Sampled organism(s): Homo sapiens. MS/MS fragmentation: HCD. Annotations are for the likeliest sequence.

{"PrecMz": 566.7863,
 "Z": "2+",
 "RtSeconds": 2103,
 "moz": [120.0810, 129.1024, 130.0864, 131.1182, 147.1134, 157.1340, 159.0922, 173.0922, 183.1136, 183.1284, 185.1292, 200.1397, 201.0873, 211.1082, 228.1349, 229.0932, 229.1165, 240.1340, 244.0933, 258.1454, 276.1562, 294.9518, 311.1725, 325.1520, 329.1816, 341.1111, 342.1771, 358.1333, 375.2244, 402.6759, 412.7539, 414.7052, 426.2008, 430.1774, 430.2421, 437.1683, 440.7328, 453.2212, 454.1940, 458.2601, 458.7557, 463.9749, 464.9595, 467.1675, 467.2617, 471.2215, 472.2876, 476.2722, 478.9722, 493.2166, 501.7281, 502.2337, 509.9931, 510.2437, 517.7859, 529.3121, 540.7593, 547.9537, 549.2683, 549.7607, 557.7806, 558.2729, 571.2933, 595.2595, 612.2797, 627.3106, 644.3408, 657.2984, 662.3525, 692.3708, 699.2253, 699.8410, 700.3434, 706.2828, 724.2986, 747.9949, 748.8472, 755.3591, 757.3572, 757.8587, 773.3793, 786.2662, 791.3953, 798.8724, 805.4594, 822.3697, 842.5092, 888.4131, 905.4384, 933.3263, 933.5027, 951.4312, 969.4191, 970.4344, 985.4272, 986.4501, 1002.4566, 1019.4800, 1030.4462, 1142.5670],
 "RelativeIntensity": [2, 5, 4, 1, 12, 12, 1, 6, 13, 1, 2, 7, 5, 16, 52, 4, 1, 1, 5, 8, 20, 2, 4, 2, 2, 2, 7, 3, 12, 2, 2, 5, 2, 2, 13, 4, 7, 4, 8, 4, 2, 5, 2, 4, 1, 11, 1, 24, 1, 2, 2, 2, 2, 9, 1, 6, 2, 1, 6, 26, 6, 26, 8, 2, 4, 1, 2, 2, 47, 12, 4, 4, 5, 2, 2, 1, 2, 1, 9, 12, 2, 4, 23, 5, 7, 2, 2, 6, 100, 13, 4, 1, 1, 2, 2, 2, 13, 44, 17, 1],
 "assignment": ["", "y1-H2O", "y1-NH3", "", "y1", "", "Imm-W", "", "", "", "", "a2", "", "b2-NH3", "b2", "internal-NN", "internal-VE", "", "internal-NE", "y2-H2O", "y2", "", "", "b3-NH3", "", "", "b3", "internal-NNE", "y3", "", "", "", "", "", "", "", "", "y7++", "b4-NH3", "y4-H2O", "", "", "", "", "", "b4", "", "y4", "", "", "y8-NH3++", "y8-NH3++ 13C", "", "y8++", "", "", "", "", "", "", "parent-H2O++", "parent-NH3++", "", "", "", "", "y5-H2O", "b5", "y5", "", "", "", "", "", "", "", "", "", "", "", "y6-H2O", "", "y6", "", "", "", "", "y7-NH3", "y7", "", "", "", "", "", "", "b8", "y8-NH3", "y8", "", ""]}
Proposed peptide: LNNEWTVEK
Certainty: firm
Theoretical neutral mass: 1131.5560 Da
Intensity explained: 63%
Backbone bonds with an ion: 8 of 8
From protein: Volume-regulated anion channel subunit LRRC8B (LRRC8B, Q6P9F7)
Position in protein: 401-409
Observed mass: 1131.558 Da
Stretches of unproven order: none